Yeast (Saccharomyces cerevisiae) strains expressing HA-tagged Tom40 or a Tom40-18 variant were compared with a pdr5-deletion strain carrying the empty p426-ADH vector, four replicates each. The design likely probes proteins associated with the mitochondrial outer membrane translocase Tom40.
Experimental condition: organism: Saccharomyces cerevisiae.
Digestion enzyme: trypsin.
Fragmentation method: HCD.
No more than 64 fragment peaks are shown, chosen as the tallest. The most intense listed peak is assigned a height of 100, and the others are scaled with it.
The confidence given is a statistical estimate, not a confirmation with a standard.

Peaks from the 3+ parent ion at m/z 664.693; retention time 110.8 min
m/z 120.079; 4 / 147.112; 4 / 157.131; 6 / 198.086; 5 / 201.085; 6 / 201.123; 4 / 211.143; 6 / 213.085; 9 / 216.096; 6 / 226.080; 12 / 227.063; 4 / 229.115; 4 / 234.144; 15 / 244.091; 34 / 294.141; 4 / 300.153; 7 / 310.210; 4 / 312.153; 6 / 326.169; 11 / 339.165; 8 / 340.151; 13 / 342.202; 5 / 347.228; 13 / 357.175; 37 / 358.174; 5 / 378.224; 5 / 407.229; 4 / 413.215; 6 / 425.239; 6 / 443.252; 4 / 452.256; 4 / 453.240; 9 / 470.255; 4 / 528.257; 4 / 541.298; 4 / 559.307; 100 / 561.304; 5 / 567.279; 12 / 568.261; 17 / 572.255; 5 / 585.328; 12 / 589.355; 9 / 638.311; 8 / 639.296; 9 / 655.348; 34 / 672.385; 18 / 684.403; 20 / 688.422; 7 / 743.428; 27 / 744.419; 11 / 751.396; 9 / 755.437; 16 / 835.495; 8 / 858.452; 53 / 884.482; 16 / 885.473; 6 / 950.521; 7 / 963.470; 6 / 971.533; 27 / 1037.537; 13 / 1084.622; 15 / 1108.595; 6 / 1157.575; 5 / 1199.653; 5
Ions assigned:
* 147.11 = y1 +K
* 589.36 = y5
* 688.42 = y6 +V
* 835.50 = y7 +F
* 950.52 = y8 +D
* 1037.54 = y9 +S
* 1108.60 = y10 +A
* 585.33 = b5
* 684.40 = b6 +V
* 755.44 = b7 +A
* 378.22 = b7^2
* 884.48 = b8 +E
* 1157.58 = b11 +ASD
* 120.08 = b2-NH3^2
Hits:
1. RVESIVAEASDFVTEVLK (confident)
Calculated monoisotopic mass: 1991.0575 Da
Intensity explained: 17%
Bonds covered: 10 of 17
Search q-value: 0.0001
Measured neutral mass: 1991.057 Da